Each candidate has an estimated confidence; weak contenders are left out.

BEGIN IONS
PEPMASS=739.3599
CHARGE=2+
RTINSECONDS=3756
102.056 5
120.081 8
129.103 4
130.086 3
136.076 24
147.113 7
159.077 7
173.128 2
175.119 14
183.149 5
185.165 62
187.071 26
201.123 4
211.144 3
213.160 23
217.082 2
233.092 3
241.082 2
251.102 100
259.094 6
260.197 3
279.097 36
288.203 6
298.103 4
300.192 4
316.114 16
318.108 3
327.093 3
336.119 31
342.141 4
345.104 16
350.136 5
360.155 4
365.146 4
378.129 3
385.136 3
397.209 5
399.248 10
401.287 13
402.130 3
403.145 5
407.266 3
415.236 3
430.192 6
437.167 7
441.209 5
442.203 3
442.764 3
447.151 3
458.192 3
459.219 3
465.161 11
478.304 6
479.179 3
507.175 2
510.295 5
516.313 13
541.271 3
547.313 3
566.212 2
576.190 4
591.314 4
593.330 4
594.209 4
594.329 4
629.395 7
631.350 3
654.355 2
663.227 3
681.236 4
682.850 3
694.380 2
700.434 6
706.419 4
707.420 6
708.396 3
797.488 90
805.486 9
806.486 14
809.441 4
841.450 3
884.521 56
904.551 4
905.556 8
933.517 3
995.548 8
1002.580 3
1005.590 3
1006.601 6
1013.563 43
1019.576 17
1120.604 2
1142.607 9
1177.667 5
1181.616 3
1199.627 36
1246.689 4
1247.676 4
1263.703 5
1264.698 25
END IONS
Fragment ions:
* 102.06 = Imm-E
* 136.08 = Imm-Y
* 159.08 = internal-GE-CO
* 175.12 = y1
* 187.07 = internal-GE
* 217.08 = internal-ES
* 241.08 = internal-EE-H2O
* 251.10 = a2
* 259.09 = internal-EE
* 279.10 = b2
* 288.20 = y2
* 298.10 = internal-GEE-H2O
* 316.11 = internal-GEE
* 318.11 = b3-H2O
* 336.12 = b3
* 350.14 = internal-YGE
* 397.21 = internal-PALD
* 399.25 = y7²⁺
* 401.29 = y3
* 403.15 = internal-GEES
* 437.17 = a4
* 442.76 = y8²⁺
* 447.15 = b4-H2O
* 465.16 = b4
* 479.18 = internal-YGEE
* 510.30 = internal-PALDI
* 516.31 = y4
* 566.21 = a5
* 576.19 = b5-H2O
* 591.31 = y11-H2O²⁺
* 594.21 = b5
* 629.40 = y5
* 663.23 = b6-H2O
* 681.24 = b6
* 700.43 = y6
* 797.49 = y7
* 884.52 = y8
* 995.55 = y9-H2O
* 1013.56 = y9
* 1142.61 = y10
* 1181.62 = y11-H2O
* 1199.63 = y11
Call: DYGEESPALDILR - almost certain
Mods: none | Theoretical neutral mass: 1476.7096 Da | Mass error: -3.0 ppm | Share of listed intensity explained: 64% | Cleavages seen: 11 of 12 | Taxon: Psylliodes chrysocephalus | Neutral mass: 1476.705 Da

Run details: Sample origin: Psylliodes chrysocephalus. Experimental condition: material: whole body, adult females (pool of 4). Digestion enzyme: trypsin. The instrument was Q Exactive, and the fragmentation method was HCD.